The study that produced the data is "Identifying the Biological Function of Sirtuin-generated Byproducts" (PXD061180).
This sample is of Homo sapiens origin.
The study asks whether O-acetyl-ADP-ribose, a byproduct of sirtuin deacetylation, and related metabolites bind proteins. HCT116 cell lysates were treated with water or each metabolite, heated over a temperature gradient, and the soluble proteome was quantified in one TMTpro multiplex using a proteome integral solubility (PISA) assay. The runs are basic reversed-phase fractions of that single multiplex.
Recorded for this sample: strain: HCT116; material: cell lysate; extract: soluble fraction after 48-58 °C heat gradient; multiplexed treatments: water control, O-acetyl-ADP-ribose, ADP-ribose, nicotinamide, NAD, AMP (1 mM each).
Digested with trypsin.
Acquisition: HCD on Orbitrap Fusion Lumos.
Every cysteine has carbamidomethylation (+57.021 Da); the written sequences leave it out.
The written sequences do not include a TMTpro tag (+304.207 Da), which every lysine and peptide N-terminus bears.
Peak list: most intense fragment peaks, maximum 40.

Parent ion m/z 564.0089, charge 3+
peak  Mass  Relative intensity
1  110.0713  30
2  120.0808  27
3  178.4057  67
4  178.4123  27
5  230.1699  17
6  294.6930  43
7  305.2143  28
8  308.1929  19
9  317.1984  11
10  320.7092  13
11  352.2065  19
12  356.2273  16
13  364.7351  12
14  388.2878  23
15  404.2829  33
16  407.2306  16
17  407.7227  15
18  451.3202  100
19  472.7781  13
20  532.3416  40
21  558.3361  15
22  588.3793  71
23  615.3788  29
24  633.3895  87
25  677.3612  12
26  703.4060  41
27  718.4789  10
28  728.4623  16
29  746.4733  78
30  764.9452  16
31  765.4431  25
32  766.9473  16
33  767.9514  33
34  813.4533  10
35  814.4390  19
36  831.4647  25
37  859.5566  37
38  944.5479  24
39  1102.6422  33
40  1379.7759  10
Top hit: VQTLLQDHK (prob. 99%)
Theoretical neutral mass: 1689.0070 Da
Mass error: -1.3 ppm
Intensity explained: 71%
Taxon: Homo sapiens
Neutral mass: 1689.005 Da
Residues the ladder does not order: none
Assigned peaks: 451.3202: y1, 588.3793: y2, 294.6930: y2^2, 703.4060: y3, 352.2065: y3^2, 831.4647: y4, 944.5479: y5, 472.7781: y5^2, 404.2829: b1, 532.3416: b2, 633.3895: b3, 746.4733: b4, 859.5566: b5, 1102.6422: b7, 813.4533: y4-H2O, 814.4390: y4-NH3, 407.2306: y4-H2O^2, 407.7227: y4-NH3^2, 615.3788: b3-H2O, 728.4623: b4-H2O, 718.4789: a4, 558.3361: precursor-NH3^3, 110.0713: imm(H), 305.2143: cleaved tag